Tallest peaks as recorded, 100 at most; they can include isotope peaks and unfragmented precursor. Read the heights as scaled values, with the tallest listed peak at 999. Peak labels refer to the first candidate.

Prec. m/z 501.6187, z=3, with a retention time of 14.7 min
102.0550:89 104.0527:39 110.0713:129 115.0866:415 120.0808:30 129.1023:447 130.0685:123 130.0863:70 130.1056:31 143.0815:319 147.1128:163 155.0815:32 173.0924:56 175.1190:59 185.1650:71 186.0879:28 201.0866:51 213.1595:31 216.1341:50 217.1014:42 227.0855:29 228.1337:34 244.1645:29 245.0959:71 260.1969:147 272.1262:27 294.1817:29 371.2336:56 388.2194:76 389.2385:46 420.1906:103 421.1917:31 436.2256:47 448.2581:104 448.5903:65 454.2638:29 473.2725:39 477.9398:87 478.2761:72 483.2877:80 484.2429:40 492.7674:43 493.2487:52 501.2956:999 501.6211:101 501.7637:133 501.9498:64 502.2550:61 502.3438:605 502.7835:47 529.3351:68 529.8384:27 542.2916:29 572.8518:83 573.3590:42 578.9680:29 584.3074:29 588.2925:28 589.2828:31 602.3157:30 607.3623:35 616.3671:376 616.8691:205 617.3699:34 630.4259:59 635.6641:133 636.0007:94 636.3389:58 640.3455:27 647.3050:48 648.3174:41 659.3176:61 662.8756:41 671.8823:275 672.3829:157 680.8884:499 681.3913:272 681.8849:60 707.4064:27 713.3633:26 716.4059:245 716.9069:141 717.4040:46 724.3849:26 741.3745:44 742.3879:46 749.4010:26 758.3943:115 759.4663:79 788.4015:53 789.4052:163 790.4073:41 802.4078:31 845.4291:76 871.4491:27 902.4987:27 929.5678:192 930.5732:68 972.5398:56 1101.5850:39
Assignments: y1 = 147.1128 | y2 = 260.1969 | y3 = 389.2385 | y6 = 759.4663 | y8 = 929.5678 | y9++ = 529.3351 | y10++ = 572.8518 | y11++ = 616.3671 | y12++ = 680.8884 | y12+++ = 454.2638 | y13++ = 716.4059 | y13+++ = 477.9398 | b2 = 143.0815 | b3 = 272.1262 | y1-H2O = 129.1023 | y1-NH3 = 130.0863 | y3-H2O = 371.2336 | y11-H2O++ = 607.3623 | y12-H2O++ = 671.8823 | y13-H2O++ = 707.4064 | a2 = 115.0866 | parent+++ = 501.6211 | int AE-CO = 173.0924 | int AE = 201.0866 | int SK = 216.1341 | immonium E = 102.0550 | y1-H2O M+1 = 130.1056 | y13+++ M+1 = 478.2761 | y9++ M+1 = 529.8384 | y10++ M+1 = 573.3590 | y11++ M+1 = 616.8691 | y11++ M+2 = 617.3699 | y12-H2O++ M+1 = 672.3829 | y12++ M+1 = 681.3913 | y13++ M+1 = 716.9069 | y13++ M+2 = 717.4040 | y8 M+1 = 930.5732
Peptide candidates:
1. AAESSKGIEKIELK (99%)
Modifications: none
Elemental formula: C65H115N17O23
Calculated mass: 1501.8352 Da
Precursor mass error: -0.6 ppm
Intensity explained: 51%
Bonds covered: 10 of 13
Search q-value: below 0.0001
Neutral mass: 1501.834 Da
Order not fixed by the main ion series: G7-I8, E9-I11

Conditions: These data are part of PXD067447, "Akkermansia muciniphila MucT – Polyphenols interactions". Source species: Akkermansia muciniphila ATCC BAA-835. Digestion: trypsin. Acquired on Orbitrap Exploris 480 with HCD.